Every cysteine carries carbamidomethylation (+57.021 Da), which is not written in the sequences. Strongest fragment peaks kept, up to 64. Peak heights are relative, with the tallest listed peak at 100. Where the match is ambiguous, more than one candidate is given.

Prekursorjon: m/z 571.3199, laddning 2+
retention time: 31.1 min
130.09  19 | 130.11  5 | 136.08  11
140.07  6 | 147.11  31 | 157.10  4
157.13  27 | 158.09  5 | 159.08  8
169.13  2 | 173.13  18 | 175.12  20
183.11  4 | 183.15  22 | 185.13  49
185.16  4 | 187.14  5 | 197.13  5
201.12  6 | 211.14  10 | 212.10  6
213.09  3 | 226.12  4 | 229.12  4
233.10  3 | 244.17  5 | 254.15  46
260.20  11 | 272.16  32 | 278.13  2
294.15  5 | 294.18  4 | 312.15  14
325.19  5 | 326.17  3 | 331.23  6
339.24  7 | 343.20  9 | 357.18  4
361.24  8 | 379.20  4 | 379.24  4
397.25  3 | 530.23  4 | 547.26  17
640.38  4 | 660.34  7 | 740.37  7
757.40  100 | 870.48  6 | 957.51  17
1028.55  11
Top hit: IASLPINNGSR (very high, 99%)
PTMs: none | Elemental formula: C48H84N16O16 | Precursor mass error: +0.1 ppm | Share of listed intensity explained: 69% | Cleavages seen: 7 of 10 | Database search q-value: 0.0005 | Taxon: Equus caballus | Stretches of unproven order: N7-S10
Fragment annotation: 175.12 [y1 +R]; 547.26 [y5]; 660.34 [y6 +I]; 757.40 [y7 +P]; 379.20 [y7++]; 870.48 [y8 +L]; 957.51 [y9 +S]; 1028.55 [y10 +A]; 185.13 [b2 +IA]; 272.16 [b3 +S]; 158.09 [y1-NH3]; 530.23 [y5-NH3]; 740.37 [y7-NH3]; 254.15 [b3-H2O]; 157.13 [a2]; 244.17 [a3]; 159.08 [AS internal]; 173.13 [SL-CO internal]; 183.11 [SL-H2O internal]; 183.15 [LP-CO internal]; 201.12 [SL internal]; 211.14 [LP internal]; 325.19 [PIN internal]

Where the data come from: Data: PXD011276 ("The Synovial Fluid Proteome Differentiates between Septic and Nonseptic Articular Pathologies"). Sampled organism(s): Equus caballus. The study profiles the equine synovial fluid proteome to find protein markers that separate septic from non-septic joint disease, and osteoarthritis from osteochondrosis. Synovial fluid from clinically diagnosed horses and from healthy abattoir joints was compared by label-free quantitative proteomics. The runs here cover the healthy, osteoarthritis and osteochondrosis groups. Sample conditions: material: synovial fluid; health: healthy; collection: post mortem, abattoir; extract: ProteoMiner low-abundance protein enrichment, on-bead tryptic digest. Digest: trypsin. Spectra from Q Exactive.